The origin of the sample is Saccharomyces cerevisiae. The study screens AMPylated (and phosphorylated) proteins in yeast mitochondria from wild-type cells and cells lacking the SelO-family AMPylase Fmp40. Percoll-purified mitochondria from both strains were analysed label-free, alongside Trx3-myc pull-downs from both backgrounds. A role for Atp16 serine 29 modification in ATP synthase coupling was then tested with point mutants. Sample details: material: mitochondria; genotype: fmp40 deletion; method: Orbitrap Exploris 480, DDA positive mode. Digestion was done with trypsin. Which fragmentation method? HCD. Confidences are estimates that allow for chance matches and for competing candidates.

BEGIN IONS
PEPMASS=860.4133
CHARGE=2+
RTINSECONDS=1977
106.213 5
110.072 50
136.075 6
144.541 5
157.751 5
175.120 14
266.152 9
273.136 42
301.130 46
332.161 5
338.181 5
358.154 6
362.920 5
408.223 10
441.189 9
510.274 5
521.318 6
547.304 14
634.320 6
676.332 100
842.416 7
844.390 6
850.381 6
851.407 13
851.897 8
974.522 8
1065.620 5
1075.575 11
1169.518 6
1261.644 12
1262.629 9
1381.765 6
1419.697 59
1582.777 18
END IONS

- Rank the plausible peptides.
  HYGTGETIQADMLQR 0.99

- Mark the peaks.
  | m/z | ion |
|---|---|
| 175.120 | y1 +R |
| 547.304 | y4 +MLQ |
| 974.522 | y8 |
| 1075.575 | y9 +T |
| 1261.644 | y11 +GE |
| 1419.697 | y13 +GT |
| 1582.777 | y14 +Y |
| 301.130 | b2 +HY |
| 358.154 | b3 +G |
| 844.390 | y7-NH3 |
| 441.189 | b4-H2O |
| 273.136 | a2 |
| 851.407 | parent-H2O^2 |
| 851.897 | parent-NH3^2 |
| 110.072 | imm. H |
| 136.075 | imm. Y |

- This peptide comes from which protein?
  Mitochondrial intermediate peptidase (OCT1, P35999), residues 609 to 623.

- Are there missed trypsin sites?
  No site was missed.

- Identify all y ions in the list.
  y1, y4, y8, y9, y11, y13 and y14.